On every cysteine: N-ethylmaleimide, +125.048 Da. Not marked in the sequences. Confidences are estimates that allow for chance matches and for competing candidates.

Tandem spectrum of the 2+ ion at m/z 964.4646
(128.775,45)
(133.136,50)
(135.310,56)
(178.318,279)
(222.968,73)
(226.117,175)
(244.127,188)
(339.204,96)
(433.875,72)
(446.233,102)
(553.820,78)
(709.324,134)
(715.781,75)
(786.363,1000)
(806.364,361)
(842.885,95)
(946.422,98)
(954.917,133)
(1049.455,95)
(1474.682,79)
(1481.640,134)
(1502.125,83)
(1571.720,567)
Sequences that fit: {"AATIPGPAAESNGEADSLEK": "probable"}
PTMs: none
Formula: C80H130N22O33
Monoisotopic mass: 1926.9171 Da
Bonds covered: 5 of 19
Protein: BY PROTMAP: gi|472582362|gb|EMS20054.1| zip-like iron-zinc transporter [Rhodosporidium toruloides NP11] gi|647400266|emb|CDR45578.1| RHTO0S11e02168g1_1 [Rhodosporidium toruloides] (FGENESH: predicted gene_3.78, A0A0K3CEY7)
Location: 165-184
Protein's organism: Rhodotorula toruloides
Measured neutral mass: 1926.915 Da
Stretches of unproven order: A1-T3, P7-E10, S11-K20
Fragment annotation: {"y16 2+": 786.363, "y16": 1571.720, "b3": 244.127, "b3-H2O": 226.117, "y14 2+": 709.324, "b4-H2O": 339.204, "y10": 1049.455, "y15": 1474.682}

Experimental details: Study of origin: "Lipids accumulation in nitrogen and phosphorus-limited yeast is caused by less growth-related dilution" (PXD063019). Organisms in this study: Yarrowia lipolytica and Rhodotorula toruloides. Conditions of this sample: strain: IFO0880; material: cells; method: label-free data-dependent acquisition, Orbitrap Fusion Lumos. The proteins underwent trypsin digestion. Fragmented using HCD.